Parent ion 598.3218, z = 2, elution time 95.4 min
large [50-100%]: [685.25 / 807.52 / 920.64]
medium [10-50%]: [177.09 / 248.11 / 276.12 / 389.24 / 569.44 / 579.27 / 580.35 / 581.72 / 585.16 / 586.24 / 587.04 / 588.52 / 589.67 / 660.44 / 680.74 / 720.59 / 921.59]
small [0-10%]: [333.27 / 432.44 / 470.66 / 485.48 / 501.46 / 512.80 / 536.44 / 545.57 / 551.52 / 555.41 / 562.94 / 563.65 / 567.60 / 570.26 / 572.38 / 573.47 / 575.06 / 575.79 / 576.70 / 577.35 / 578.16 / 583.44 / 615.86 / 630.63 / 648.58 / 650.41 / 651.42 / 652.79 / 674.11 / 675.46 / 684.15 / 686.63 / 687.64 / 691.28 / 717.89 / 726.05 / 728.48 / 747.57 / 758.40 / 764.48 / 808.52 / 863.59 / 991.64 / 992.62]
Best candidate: (cam)-FALFDLVEGK
How sure: likely
Precursor neutral mass: 1194.629 Da
Assignments: 333.27: y3, 432.44: y4, 660.44: y6, 807.52: y7, 920.64: y8, 991.64: y9, 276.12: b2, 389.24: b3, 536.44: b4, 651.42: b5, 764.48: b6, 863.59: b7, 992.62: b8, 177.09: a1, 248.11: a2, 808.52: y7 isotope, 921.59: y8 isotope

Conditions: Taxon: Mus musculus. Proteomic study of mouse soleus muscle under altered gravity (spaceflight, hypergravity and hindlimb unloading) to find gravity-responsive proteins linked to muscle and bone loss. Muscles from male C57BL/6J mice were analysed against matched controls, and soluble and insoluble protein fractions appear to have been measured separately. Sample details: strain: C57BL/6J; material: soleus muscle; treatment: hindlimb unloading. Proteolysis: trypsin. Instrument of acquisition: LTQ Orbitrap Elite. Fragment tolerance: 0.5 m/z.